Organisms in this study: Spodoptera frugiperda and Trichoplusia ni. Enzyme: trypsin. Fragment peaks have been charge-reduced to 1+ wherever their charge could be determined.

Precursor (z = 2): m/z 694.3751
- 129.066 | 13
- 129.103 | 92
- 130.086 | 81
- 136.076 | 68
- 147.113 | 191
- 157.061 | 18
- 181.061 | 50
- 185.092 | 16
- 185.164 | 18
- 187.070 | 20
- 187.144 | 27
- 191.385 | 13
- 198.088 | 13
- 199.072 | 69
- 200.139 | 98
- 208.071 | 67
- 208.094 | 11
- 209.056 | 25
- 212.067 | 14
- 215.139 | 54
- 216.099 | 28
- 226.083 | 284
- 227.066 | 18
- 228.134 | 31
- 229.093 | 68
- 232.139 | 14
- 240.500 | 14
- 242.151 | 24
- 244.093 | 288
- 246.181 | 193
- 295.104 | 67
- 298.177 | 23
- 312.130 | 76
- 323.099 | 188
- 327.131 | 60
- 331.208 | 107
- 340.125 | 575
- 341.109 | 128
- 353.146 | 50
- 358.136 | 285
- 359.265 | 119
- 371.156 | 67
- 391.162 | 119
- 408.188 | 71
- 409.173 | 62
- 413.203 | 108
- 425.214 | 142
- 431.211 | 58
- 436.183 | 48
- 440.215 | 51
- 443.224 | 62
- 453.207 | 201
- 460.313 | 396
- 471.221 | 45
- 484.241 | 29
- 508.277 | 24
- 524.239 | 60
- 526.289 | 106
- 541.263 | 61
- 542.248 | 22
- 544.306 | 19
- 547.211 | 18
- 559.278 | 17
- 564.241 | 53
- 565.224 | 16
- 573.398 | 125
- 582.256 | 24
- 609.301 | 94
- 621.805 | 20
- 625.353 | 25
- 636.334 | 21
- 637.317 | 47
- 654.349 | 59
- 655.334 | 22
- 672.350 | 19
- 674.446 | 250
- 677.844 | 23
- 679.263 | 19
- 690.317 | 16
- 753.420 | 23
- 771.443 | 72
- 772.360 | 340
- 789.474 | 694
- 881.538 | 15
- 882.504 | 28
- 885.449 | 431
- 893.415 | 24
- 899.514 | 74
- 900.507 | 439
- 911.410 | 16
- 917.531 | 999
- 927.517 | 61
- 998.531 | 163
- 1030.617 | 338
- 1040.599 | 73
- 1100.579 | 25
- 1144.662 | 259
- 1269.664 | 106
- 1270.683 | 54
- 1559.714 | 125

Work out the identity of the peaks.
y1 at 147.113 | y2 at 246.181 | y3 at 359.265 | y4 at 460.313 | y5 at 573.398 | y6 at 674.446 | y7 at 789.474 | y8 at 917.531 | y9 at 1030.617 | y10 at 1144.662 | b2 at 244.093 | b3 at 358.136 | b4 at 471.221 | y1-H2O at 129.103 | y1-NH3 at 130.086 | y8-H2O at 899.514 | y8-NH3 at 900.507 | b2-H2O at 226.083 | b2-NH3 at 227.066 | b3-H2O at 340.125 | b3-NH3 at 341.109 | b4-H2O at 453.207 | b5-NH3 at 582.256 | b8-NH3 at 911.410 | a2 at 216.099 | a4 at 443.224 | internal TI-CO at 187.144 | internal NL-CO at 200.139 | internal TI at 215.139 | internal NL at 228.134 | internal NN at 229.093 | internal LQ at 242.151 | internal DTIT at 431.211

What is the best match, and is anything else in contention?
ENNLQDTITLVK [0.99]

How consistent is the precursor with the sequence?
Theoretical m/z 694.3750; mass error +0.1 ppm.

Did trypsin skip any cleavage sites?
No.